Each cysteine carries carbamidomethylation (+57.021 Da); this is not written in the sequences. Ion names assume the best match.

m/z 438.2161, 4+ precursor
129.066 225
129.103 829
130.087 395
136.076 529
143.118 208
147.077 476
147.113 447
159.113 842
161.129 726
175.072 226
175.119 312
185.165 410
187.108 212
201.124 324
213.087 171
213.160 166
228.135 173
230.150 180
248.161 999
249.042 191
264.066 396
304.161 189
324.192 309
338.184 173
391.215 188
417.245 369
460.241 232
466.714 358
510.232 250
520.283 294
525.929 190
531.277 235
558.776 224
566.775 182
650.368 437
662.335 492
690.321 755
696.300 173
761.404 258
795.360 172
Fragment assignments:
y1-H2O 129.103
y1-NH3 130.087
a2 147.077
y1 147.113
b2 175.072
y2-H2O 230.150
y2 248.161
y7++ 391.215
y4 460.241
y15+++ 525.929
y5 531.277
Candidates, best first: {"SSVDDHASAVHIAPDTK": 0.90}
Formula: C73H116N22O28; Monoisotopic mass: 1748.8329 Da; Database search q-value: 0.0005; Source protein: Oxysterol-binding protein homolog 3 (OSH3, P38713); Measured neutral mass: 1748.835 Da; Order taken from the database: V3-V10, H11-I12, P14-D15

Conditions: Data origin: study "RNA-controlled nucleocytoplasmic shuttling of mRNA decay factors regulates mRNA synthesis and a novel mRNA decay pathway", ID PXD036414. Sample organism: Saccharomyces cerevisiae. Sample details: treatment: anti-FLAG pull-down (bait Xrn1-FLAG); extract: SDS-PAGE in-gel tryptic digest. Proteins were proteolysed with trypsin. Note that the data were acquired on Q Exactive with HCD fragmentation.